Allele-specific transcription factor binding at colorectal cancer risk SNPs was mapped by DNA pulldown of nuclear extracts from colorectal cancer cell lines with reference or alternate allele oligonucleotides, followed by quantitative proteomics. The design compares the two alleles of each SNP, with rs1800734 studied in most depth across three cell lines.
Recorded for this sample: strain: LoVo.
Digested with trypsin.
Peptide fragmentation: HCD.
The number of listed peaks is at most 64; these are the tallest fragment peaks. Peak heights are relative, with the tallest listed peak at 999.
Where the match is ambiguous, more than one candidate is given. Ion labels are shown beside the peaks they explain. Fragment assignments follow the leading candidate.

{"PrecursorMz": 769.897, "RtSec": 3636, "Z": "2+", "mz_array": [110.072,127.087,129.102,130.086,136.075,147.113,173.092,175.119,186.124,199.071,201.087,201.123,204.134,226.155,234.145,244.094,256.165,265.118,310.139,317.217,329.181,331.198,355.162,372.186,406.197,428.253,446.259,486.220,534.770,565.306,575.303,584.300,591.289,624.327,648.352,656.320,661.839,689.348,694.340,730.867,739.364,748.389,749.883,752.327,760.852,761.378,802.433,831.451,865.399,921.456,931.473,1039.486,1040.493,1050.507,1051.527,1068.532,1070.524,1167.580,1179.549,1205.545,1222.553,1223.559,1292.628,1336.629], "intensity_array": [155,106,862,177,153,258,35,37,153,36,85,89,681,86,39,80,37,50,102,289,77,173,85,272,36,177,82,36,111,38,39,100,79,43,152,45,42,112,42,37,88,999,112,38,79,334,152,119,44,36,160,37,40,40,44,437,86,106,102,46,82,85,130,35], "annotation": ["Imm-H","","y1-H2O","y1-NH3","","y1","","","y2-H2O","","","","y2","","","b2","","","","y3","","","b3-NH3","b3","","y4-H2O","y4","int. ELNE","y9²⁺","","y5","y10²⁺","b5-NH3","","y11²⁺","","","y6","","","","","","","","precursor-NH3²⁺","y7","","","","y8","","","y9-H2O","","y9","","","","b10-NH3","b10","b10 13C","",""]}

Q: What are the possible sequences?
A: (carb)-AEKVHELNEEIGK - 99%

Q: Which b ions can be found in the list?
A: b2, b3 and b10.

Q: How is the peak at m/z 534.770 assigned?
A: It is y9²⁺ at m/z 534.770: the last 9 residues (HELNEEIGK), charge 2+.